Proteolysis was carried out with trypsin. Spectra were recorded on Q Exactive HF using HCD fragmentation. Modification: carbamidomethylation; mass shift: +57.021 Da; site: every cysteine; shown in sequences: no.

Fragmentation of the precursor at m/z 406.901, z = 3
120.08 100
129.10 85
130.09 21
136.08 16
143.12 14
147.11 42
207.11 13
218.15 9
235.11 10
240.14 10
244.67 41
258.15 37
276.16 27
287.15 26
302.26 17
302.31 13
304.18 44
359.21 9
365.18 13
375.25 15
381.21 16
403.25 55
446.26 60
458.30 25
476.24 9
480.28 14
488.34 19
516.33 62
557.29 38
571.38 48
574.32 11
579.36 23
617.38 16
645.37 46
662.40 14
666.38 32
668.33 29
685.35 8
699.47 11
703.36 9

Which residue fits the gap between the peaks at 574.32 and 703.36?
A difference of 129.04 is observed; it matches glutamate (E), residue mass 129.04.

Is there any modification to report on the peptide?
No modifications to list.

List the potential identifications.
FRVLEQGLEK (99%)

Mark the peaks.
y1	147.11
y2	276.16
y4	446.26
y5	574.32
y6	703.36
b2	304.18
b3	403.25
b4	516.33
b5	645.37
y1-H2O	129.10
y1-NH3	130.09
y2-H2O	258.15
y5-NH3	557.29
y6-H2O	685.35
b2-NH3	287.15
a3	375.25
a4	488.34
a5	617.38
F immonium	120.08

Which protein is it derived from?
Olfactomedin-like protein 1 (OLFML1, Q6UWY5), residues 39 to 48.

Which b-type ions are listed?
b2, b3, b4 and b5.